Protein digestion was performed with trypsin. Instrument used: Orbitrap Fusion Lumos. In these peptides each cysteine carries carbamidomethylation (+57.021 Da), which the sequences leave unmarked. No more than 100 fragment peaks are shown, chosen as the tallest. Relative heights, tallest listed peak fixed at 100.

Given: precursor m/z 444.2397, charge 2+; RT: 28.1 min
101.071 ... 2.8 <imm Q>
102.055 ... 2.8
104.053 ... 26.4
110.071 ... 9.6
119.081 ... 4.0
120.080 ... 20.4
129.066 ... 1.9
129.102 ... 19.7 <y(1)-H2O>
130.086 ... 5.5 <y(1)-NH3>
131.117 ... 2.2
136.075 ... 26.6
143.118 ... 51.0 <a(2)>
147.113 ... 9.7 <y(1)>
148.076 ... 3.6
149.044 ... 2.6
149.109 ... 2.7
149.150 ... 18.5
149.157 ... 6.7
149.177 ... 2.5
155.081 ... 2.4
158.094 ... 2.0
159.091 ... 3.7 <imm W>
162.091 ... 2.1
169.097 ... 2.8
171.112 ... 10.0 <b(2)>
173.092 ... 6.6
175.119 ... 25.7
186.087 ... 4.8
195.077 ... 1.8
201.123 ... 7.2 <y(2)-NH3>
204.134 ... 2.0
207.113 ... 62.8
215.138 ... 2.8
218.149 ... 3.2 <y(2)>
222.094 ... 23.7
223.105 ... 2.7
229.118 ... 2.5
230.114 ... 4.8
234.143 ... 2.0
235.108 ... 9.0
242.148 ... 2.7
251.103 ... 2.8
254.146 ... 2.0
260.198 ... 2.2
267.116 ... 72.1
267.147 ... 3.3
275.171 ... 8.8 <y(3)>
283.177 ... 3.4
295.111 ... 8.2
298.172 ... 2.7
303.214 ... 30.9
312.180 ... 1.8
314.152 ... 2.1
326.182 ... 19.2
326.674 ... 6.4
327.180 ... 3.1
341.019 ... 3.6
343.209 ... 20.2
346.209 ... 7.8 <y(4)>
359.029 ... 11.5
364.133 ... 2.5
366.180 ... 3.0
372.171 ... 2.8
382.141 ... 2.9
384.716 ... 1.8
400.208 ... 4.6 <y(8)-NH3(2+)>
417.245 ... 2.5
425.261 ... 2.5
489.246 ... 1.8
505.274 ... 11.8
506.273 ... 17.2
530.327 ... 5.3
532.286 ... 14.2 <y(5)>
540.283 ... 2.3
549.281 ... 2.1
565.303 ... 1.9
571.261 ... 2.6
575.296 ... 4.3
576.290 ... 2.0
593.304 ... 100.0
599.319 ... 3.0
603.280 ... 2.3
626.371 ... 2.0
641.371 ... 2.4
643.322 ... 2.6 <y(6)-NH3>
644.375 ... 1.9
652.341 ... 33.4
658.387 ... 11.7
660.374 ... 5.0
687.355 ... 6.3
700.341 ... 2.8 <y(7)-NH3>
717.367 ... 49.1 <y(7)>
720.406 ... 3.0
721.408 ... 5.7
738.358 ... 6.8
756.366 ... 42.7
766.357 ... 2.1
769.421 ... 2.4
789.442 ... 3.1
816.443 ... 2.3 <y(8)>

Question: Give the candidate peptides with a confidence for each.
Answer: AVGQWAGAK
ID confidence: very strong
Likely also present: MYSYPAR (2+, m/z 444.21): y(1) 175.119, b(2) 295.111, y(3) 343.209, b(3) 382.141, y(4) 506.273, y(5) 593.304, y(6) 756.366